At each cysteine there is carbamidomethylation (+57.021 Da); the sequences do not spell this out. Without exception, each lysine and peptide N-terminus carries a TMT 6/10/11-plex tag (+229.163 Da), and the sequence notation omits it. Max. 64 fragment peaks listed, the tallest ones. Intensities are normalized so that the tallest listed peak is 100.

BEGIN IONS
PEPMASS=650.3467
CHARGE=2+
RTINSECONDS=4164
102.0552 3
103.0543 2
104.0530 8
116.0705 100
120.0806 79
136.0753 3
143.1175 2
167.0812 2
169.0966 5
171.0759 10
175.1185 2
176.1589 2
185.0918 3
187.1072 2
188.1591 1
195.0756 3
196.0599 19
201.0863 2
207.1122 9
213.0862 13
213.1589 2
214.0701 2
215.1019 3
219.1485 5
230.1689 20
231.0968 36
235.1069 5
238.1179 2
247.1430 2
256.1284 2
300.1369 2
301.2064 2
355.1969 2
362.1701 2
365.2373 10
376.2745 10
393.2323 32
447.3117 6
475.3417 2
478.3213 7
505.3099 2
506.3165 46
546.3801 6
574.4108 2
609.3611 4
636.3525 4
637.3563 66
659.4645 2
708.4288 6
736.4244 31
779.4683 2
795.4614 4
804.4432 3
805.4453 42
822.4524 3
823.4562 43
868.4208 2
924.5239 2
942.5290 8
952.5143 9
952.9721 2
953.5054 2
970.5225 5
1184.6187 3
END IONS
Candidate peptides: {"YIMVSFVDP": "99%"}
Molecular formula: C59[13C]4H95N10[15N]O16S | Calculated monoisotopic mass: 1298.6784 Da | Share of listed intensity explained: 84% | Protein match: Multifunctional procollagen lysine hydroxylase and glycosyltransferase LH3 (PLOD3, O60568) | Protein positions: 730-738 | Stretches of unproven order: none
Peak labels:
M immonium 104.0530
y(1) 116.0705
F immonium 120.0806
Y immonium 136.0753
internal-VS-H2O 169.0966
internal-VS 187.1072
internal-SF-CO 207.1122
y(2)-H2O 213.0862
internal-VD 215.1019
internal-FV-CO 219.1485
intact tag 230.1689
y(2) 231.0968
internal-SF 235.1069
internal-FV 247.1430
internal-FVD 362.1701
a(1) 365.2373
b(1) 393.2323
a(2) 478.3213
b(2) 506.3165
a(3) 609.3611
b(3) 637.3563
a(4) 708.4288
b(4) 736.4244
a(5) 795.4614
b(5)-H2O 805.4453
b(5) 823.4562
a(6) 942.5290
b(6)-H2O 952.5143
b(6) 970.5225
b(8) 1184.6187

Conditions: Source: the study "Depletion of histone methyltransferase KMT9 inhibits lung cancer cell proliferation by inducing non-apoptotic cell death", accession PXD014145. The sample originates from Homo sapiens. Recorded for this sample: strain: A549; material: cells; time: 3 days after transfection; medium: DMEM with 10% fetal calf serum; mixed conditions: siControl and siKMT9alpha knock-down, 4 replicates each. Enzyme used for proteolysis: trypsin. How were the spectra acquired? On Q Exactive, using HCD.